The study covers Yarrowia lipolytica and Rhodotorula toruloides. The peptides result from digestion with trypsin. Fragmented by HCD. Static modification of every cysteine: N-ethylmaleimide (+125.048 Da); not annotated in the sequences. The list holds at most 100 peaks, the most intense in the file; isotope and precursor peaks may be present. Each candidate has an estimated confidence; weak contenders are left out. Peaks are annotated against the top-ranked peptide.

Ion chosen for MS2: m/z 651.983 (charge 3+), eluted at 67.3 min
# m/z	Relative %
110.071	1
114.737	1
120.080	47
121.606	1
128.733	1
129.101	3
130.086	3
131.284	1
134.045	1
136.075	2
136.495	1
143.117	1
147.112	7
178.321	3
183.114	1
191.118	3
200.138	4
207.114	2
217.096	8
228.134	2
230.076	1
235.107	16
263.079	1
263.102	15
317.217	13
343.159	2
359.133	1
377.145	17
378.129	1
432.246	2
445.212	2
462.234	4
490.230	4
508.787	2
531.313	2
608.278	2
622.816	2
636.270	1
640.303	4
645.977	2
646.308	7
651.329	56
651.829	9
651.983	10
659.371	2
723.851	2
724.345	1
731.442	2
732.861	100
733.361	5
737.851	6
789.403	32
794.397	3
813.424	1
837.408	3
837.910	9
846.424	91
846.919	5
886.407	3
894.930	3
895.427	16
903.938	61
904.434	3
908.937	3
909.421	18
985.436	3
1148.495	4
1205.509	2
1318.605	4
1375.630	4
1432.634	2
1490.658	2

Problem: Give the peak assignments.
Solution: 120.080 [Imm-F], 129.101 [y1-H2O], 130.086 [y1-NH3], 136.075 [Imm-Y], 147.112 [y1], 200.138 [int NL-CO], 228.134 [int NL], 230.076 [int DN], 235.107 [a2], 263.102 [b2], 317.217 [y3], 343.159 [int DNL], 359.133 [b3-H2O], 377.145 [b3], 432.246 [y4], 462.234 [a4], 490.230 [b4], 508.787 [y9++], 531.313 [y5], 622.816 [y10++], 636.270 [b5-NH3], 645.977 [precursor-H2O+++], 646.308 [precursor-NH3+++], 651.983 [precursor+++], 723.851 [y12-H2O++], 732.861 [y12++], 733.361 [y12++ M+1], 789.403 [y13++], 837.408 [y14-H2O++], 837.910 [y14-NH3++], 846.424 [y14++], 846.919 [y14++ M+1], 894.930 [y15-H2O++], 903.938 [y15++], 904.434 [y15++ M+1], 1205.509 [b9-H2O]

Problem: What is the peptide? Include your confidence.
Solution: {"FDNLYGCRESLVDGIK": "99%"}